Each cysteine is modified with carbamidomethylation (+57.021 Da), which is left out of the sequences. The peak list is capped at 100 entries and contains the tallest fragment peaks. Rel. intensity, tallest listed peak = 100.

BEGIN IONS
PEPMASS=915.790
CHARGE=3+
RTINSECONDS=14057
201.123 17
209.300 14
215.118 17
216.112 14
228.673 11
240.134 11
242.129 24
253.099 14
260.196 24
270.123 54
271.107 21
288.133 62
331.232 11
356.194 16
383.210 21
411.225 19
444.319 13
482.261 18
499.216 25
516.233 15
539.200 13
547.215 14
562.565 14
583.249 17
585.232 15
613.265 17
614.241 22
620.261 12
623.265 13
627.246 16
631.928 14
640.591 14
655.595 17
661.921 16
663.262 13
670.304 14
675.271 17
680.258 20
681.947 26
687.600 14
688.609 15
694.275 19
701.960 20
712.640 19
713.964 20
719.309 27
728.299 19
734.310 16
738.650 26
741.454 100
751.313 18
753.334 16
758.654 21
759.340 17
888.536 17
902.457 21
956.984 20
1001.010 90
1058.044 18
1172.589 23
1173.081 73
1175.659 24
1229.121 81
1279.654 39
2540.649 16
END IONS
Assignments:
- 260.196: y2
- 331.232: y3
- 444.319: y4
- 741.454: y7
- 888.536: y8
- 1175.659: y11
- 1001.010: y18(2+)
- 1172.589: y21(2+)
- 1229.121: y22(2+)
- 1279.654: y23(2+)
- 288.133: b2
- 956.984: y17-NH3(2+)
- 270.123: b2-H2O
- 383.210: b3-H2O
- 613.265: b5-H2O
- 411.225: int(PAEL)
- 482.261: int(PAELA)
- 1173.081: y21(2+) isotope
Rank 1: WTIDDIAQSLEHCSSLFPAELALK with an M+1 precursor
Confidence: very likely
Modified residues: only the fixed ones; Elemental formula: C123H190N30O39S; Theoretical neutral mass: 2743.3527 Da; Backbone bonds with an ion: 10 of 23; Protein match: Pseudouridylate synthase TRUB1 (TRUB1, Q8WWH5); Position in protein: 295-318; Organism: Homo sapiens; Measured neutral mass: 2744.348 Da (M+1 peak); Stretches of unproven order: D4-I6, A7-C13, S14-L16, P18-E20, L23-K24

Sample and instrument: The sample originates from Homo sapiens. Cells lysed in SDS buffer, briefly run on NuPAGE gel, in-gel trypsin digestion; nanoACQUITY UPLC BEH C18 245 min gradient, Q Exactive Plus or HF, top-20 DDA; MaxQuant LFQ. Sample details: material: cultured cells; medium: RPMI 1640 with 10% fetal calf serum. Protein cleavage by trypsin. Frag. method: HCD.